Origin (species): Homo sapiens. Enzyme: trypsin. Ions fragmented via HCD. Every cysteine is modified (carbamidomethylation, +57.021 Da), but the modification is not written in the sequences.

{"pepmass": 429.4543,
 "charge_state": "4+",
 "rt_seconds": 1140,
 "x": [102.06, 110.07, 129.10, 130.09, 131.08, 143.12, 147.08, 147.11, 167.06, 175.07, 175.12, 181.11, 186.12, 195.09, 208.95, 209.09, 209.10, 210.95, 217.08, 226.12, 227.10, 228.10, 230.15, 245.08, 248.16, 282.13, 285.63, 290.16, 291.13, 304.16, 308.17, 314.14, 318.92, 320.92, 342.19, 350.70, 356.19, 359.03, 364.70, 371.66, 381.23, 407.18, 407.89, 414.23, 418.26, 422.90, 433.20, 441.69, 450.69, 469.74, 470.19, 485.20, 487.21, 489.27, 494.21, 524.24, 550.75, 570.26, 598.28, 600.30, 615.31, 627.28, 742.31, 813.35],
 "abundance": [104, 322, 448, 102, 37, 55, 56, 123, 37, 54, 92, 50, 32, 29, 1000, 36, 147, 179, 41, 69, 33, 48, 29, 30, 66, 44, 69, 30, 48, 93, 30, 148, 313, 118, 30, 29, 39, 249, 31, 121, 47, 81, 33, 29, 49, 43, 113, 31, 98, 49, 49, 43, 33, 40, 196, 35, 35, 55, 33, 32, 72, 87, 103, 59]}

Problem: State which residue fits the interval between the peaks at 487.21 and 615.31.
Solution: The separation is 128.10, consistent with lysine (K) at residue mass 128.09.

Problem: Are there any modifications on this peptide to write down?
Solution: Yes. Modification entry: deamidation on N10.

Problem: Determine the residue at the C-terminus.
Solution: Arginine, R.

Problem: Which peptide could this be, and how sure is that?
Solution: {"KDENKLSSAN[+0.9840]GHEER": 0.99}

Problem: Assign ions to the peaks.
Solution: 102.06 immonium E, 110.07 immonium H, 175.12 y1, 226.12 b2-H2O, 227.10 b2-NH3, 285.63 y4²⁺, 304.16 y2, 314.14 y5²⁺, 356.19 b6-NH3²⁺, 364.70 b6²⁺, 371.66 y6²⁺, 407.18 y7²⁺, 433.20 y3, 441.69 y8-H2O²⁺, 450.69 y8²⁺, 470.19 b4-NH3, 485.20 y9-H2O²⁺, 487.21 b4, 494.21 y9²⁺, 550.75 y10²⁺, 570.26 y4, 598.28 b5-NH3, 615.31 b5, 627.28 y5, 742.31 y6, 813.35 y7

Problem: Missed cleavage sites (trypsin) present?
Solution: Uncut after K1 and K5; total 2.

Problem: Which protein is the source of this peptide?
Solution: RNA-binding protein 39 (RBM39, Q14498), residues 17 to 31.